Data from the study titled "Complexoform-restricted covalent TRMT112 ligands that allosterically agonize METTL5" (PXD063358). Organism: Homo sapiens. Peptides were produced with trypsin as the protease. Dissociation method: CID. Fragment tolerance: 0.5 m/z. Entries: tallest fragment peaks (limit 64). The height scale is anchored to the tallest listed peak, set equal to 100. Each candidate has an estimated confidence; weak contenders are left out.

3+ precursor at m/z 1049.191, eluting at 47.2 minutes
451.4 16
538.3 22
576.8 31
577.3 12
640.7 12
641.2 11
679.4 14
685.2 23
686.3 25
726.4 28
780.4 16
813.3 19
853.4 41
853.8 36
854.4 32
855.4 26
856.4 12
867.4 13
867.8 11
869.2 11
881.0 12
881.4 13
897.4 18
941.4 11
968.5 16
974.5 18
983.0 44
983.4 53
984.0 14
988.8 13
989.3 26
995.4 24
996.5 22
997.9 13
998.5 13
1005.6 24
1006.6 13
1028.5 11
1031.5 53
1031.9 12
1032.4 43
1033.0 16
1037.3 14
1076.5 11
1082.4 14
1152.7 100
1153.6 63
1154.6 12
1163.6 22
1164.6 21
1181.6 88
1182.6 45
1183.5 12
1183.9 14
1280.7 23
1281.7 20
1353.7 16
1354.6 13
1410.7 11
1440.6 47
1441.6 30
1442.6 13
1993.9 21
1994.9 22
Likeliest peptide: [+304.2071]-DTSATSQSVN[+0.9840]GSPQAEQPSLESTSK[+304.2071]
Est. probability: 70%
Close rivals: [+304.2071]-DTSATSQSVNGSPQAEQ[+0.9840]PSLESTSK[+304.2071] - 10%
The peaks do not settle the modification site.
Protein: Zinc finger C3HC-type protein 1 (ZC3HC1, Q86WB0)
Residues: 51-75
Neutral mass: 3144.551 Da
Peaks accounted for (top candidate):
451.4 16 y1
538.3 22 y2
576.8 31 y8++
577.3 12 n/a
640.7 12 n/a
641.2 11 n/a
679.4 14 b4
685.2 23 n/a
686.3 25 n/a
726.4 28 y4
780.4 16 b5
813.3 19 n/a
853.4 41 y13++
853.8 36 n/a
854.4 32 n/a
855.4 26 y5
856.4 12 y5 iso1
867.4 13 b6
867.8 11 n/a
869.2 11 b15++
881.0 12 n/a
881.4 13 n/a
897.4 18 y14++
941.4 11 n/a
968.5 16 y6
974.5 18 y16-NH3++ or y16-H2O++
983.0 44 n/a
983.4 53 y16++
984.0 14 n/a
988.8 13 n/a
989.3 26 n/a
995.4 24 b7
996.5 22 n/a
997.9 13 b17++
998.5 13 n/a
1005.6 24 n/a
1006.6 13 n/a
1028.5 11 n/a
1031.5 53 n/a
1031.9 12 n/a
1032.4 43 n/a
1033.0 16 y17++
1037.3 14 b18-H2O++
1076.5 11 y18++
1082.4 14 b8
1152.7 100 y8
1153.6 63 y8 iso1
1154.6 12 n/a
1163.6 22 b9-H2O
1164.6 21 n/a
1181.6 88 b9
1182.6 45 b9 iso1
1183.5 12 n/a
1183.9 14 y20++
1280.7 23 y9
1281.7 20 y9 iso1
1353.7 16 b11
1354.6 13 b11 iso1
1410.7 11 n/a
1440.6 47 b12
1441.6 30 b12 iso1
1442.6 13 n/a
1993.9 21 b17
1994.9 22 b17 iso1